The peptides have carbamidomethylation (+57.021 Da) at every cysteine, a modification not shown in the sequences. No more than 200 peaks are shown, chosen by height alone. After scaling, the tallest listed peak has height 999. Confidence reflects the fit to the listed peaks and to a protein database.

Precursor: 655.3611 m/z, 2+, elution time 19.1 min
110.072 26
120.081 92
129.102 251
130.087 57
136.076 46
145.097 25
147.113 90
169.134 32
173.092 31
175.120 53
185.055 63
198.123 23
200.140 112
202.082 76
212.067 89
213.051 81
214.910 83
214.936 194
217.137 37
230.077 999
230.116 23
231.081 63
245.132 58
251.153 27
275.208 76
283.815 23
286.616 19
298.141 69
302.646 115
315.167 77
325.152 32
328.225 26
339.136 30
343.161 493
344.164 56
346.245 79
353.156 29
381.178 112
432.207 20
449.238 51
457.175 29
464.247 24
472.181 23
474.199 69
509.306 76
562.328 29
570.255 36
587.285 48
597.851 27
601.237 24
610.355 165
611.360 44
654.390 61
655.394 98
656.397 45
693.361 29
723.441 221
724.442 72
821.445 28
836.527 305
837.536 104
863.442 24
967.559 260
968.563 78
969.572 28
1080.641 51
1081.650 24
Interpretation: DNLMLITYAKK [0.99]
Modified residues: none
Elemental formula: C59H100N14O17S
Calculated monoisotopic mass: 1308.7112 Da
Intensity explained: 76%
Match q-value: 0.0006
Source protein: RRM domain-containing protein (LOC100841222, I1HLM8)
Measured neutral mass: 1308.708 Da
Stretches of unproven order: none
Annotated peaks: y1-H2O 129.102, y1-NH3 130.087, imm(Y) 136.076, y1 147.113, internal AK 200.140, a2 202.082, b2-H2O 212.067, b2-NH3 213.051, internal LM-CO 217.137, b2 230.077, b2 13C 231.081, internal LM 245.132, y2 275.208, a3 315.167, b3-H2O 325.152, internal LIT 328.225, b3 343.161, b3 13C 344.164, y3 346.245, internal ITYA 449.238, b4-NH3 457.175, internal TYAK 464.247, b4 474.199, y4 509.306, b5-NH3 570.255, b5 587.285, y10 2+ 597.851, y5 610.355, y5 13C 611.360, y6 723.441, y6 13C 724.442, y7 836.527, y7 13C 837.536, y8 967.559, y8 13C 968.563, y8 13C2 969.572, y9 1080.641, y9 13C 1081.650

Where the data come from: The biological material was derived from Brachypodium distachyon. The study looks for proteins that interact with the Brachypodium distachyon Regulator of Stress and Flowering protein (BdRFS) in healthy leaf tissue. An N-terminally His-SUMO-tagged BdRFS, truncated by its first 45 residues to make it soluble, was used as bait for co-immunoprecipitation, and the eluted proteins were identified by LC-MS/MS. Sample details: material: leaf; health: healthy; extract: co-immunoprecipitation eluate, in-gel trypsin digest. The sample was digested using trypsin. Recorded with HCD fragmentation (instrument: Q Exactive HF).